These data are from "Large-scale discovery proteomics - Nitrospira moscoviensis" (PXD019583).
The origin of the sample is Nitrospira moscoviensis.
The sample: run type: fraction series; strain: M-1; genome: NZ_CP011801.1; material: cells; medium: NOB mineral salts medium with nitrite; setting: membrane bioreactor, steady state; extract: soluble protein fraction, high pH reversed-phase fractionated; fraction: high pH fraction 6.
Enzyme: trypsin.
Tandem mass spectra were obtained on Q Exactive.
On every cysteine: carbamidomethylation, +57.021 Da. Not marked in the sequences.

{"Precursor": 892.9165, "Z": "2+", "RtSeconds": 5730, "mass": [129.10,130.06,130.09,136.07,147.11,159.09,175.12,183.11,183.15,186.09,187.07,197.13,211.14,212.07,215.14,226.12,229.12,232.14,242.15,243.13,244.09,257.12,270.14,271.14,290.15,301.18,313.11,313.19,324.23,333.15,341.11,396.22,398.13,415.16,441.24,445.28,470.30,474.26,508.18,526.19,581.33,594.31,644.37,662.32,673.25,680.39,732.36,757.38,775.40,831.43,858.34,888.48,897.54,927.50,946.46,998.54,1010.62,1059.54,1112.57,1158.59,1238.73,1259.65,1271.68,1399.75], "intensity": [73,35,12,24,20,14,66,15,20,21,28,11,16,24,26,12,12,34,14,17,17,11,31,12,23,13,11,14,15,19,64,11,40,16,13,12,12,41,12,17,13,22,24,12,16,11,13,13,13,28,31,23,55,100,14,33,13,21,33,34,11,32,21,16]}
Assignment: GN[Ammonia-loss]GEGQFNAPWGIAIDR
Confidence: medium, 70%
Competing matches: other, very low, 30%
Explained peaks:
* 175.12 = y1
* 290.15 = y2
* 474.26 = y4
* 644.37 = y6
* 927.50 = y8
* 998.54 = y9
* 1112.57 = y10
* 1259.65 = y11
* 212.07 = b3
* 341.11 = b4
* 398.13 = b5
* 526.19 = b6
* 673.25 = b7
* 858.34 = b9
* 508.18 = b6-H2O
* 313.11 = a4
* 242.15 = internal-GIA
* 244.09 = internal-GEG
* 333.15 = internal-GQF
* 159.09 = W immonium